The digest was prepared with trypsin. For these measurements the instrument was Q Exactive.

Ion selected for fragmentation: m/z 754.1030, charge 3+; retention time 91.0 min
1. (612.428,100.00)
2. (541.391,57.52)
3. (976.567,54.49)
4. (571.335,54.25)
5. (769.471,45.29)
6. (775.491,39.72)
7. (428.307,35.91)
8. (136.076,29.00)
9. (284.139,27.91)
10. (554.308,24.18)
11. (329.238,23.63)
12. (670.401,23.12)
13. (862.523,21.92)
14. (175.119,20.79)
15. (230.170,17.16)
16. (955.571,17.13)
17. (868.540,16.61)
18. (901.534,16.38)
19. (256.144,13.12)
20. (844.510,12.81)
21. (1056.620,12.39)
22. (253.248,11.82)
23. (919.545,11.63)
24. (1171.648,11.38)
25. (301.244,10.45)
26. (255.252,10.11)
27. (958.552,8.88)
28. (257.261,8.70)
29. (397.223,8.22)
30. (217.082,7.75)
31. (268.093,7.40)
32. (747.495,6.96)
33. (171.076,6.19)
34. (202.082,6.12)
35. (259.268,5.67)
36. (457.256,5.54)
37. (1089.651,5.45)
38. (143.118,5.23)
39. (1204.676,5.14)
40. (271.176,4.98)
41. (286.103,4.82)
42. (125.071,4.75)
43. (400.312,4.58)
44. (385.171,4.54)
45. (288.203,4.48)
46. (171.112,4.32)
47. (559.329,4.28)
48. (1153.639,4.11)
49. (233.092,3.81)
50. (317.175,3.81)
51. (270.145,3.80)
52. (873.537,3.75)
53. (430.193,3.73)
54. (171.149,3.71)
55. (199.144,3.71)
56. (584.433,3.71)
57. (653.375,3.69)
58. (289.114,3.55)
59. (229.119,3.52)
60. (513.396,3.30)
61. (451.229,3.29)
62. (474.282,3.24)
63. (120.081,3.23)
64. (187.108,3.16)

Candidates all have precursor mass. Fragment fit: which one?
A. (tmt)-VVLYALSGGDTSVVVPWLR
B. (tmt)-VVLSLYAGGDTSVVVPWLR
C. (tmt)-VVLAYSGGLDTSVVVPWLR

Which one? C, (tmt)-VVLAYSGGLDTSVVVPWLR.

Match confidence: 0.99
Peak labels:
136.08 → imm Y
143.12 → int(GL-CO)
171.11 → int(GL)
171.15 → int(VV-CO)
175.12 → y1
187.11 → int(SV)
199.14 → int(VV)
202.08 → int(SGG)
217.08 → int(DT)
229.12 → int(LD)
230.17 → whole tag
256.14 → int(PW-CO)
271.18 → y2-NH3
284.14 → int(PW)
288.20 → y2
301.24 → a1
329.24 → b1
397.22 → int(PWL)
400.31 → a2
428.31 → b2
457.26 → y3-NH3
474.28 → y3
513.40 → a3
541.39 → b3
554.31 → y4-NH3
571.34 → y4
584.43 → a4
612.43 → b4
653.38 → y5-NH3
670.40 → y5
747.50 → a5
769.47 → y6
775.49 → b5
844.51 → b6-H2O
862.52 → b6
868.54 → y7
901.53 → b7-H2O
919.55 → b7
955.57 → y8
958.55 → b8-H2O
976.57 → b8
1056.62 → y9
1089.65 → b9
1153.64 → y10-H2O
1171.65 → y10
1204.68 → b10